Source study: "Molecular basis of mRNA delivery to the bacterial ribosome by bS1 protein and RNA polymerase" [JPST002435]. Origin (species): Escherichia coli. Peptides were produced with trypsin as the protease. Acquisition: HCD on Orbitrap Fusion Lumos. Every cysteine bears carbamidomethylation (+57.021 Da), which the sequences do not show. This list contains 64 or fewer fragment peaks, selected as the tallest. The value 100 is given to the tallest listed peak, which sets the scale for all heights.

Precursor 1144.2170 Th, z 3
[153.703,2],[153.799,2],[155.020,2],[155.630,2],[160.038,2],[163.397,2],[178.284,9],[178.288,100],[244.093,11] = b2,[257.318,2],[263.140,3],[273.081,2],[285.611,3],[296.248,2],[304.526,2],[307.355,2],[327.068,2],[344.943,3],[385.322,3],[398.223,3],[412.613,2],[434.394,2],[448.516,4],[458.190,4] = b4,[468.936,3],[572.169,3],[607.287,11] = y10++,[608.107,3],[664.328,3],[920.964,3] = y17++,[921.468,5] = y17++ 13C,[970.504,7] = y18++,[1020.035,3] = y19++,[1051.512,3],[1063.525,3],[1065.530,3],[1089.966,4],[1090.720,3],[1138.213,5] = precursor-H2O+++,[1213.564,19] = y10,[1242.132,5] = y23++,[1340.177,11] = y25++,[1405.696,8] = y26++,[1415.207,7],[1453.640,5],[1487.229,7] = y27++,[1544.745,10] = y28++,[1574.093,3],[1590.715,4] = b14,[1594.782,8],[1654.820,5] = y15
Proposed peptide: DQVDYMD(-h2o)VSTQQVVSVGASLIPFLEHDDANR, 35%
Precursor neutral mass: 3429.629 Da